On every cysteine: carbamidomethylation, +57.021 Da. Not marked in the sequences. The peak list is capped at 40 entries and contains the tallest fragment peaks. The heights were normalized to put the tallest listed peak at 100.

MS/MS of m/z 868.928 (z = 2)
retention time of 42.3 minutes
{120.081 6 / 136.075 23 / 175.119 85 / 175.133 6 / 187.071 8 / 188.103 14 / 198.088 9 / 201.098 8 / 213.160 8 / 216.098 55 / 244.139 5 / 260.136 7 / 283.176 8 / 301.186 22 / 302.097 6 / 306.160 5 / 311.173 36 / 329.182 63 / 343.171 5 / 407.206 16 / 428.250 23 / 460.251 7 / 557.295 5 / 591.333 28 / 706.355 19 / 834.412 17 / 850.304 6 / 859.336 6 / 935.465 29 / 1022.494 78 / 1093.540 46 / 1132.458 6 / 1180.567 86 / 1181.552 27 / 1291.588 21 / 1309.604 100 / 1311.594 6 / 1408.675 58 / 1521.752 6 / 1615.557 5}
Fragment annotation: 175.119 -> y1 | 187.071 -> int. DA | 188.103 -> a2 | 198.088 -> b2-18 | 213.160 -> int. LV | 216.098 -> b2 | 301.186 -> a3 | 306.160 -> y2 | 311.173 -> b3-18 | 329.182 -> b3 | 407.206 -> y3 | 428.250 -> b4 | 557.295 -> b5 | 591.333 -> y5 | 706.355 -> y6 | 834.412 -> y7 | 935.465 -> y8 | 1022.494 -> y9 | 1093.540 -> y10 | 1180.567 -> y11 | 1291.588 -> y12-18 | 1309.604 -> y12 | 1408.675 -> y13 | 1521.752 -> y14
ID: NTLVESASTQDALTMR
Estimated probability: 99%
Elemental formula: C70H121N21O28S
Theoretical neutral mass: 1735.8411 Da
Share of listed intensity explained: 86%
Bonds covered: 13 of 15
Protein: Tumor necrosis factor receptor superfamily member 19 (TNFRSF19, Q9NS68)

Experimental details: The sample was prepared from Homo sapiens. Peptide fragmentation: HCD.